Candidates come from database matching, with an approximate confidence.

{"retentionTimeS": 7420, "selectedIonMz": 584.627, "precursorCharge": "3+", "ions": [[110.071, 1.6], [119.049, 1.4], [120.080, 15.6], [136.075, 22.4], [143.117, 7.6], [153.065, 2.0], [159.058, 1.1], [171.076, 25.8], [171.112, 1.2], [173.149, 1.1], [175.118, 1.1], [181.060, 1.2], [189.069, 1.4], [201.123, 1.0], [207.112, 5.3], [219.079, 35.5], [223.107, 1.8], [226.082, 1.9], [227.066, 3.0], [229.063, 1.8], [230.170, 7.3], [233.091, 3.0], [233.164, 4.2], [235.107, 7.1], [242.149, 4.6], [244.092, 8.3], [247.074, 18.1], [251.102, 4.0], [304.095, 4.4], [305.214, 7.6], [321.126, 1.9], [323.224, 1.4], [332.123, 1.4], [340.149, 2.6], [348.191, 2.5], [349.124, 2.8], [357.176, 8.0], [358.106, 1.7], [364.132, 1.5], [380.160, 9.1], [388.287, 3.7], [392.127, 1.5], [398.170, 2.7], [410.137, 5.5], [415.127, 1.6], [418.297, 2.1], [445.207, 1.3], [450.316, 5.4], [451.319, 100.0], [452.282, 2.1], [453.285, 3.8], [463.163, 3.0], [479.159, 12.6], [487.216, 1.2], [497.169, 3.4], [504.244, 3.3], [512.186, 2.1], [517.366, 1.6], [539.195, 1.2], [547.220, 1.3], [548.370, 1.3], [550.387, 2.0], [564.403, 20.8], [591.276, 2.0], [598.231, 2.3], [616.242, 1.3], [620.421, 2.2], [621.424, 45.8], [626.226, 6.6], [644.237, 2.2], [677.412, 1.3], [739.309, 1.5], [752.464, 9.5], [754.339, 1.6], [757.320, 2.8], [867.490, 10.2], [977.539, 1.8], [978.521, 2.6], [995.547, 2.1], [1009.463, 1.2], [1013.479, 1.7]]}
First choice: DMYSFLQDMGLK(tmtpro)
Est. probability: 0.99
Next best: none in contention
Chemical formula: C72[13C]7H123N15[15N]2O23S2
Calculated mass: 1750.8595 Da
Protein's organism: Bos taurus
Neutral mass: 1750.859 Da
Assignments:
451.319 → y1
564.403 → y2
621.424 → y3
752.464 → y4
867.490 → y5
995.547 → y6
247.074 → b2
410.137 → b3
497.169 → b4
644.237 → b5
757.320 → b6
977.539 → y6-H2O
978.521 → y6-NH3
229.063 → b2-H2O
392.127 → b3-H2O
479.159 → b4-H2O
626.226 → b5-H2O
739.309 → b6-H2O
219.079 → a2
616.242 → a5
143.117 → internal GL-CO
171.112 → internal GL
189.069 → internal MG
207.112 → internal SF-CO
223.107 → internal YS-CO
233.091 → internal YS-H2O
235.107 → internal SF
242.149 → internal LQ
244.092 → internal QD
251.102 → internal YS
304.095 → internal DMG
348.191 → internal SFL
357.176 → internal LQD
380.160 → internal YSF-H2O
398.170 → internal YSF
504.244 → internal FLQD
120.080 → Imm-F
136.075 → Imm-Y
305.214 → tag ion

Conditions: The sample derives from Mus musculus. Sample details: material: chondrocytes; extract: total protein (unenriched); fraction: 11. Protease used: trypsin. Run on Orbitrap Fusion Lumos.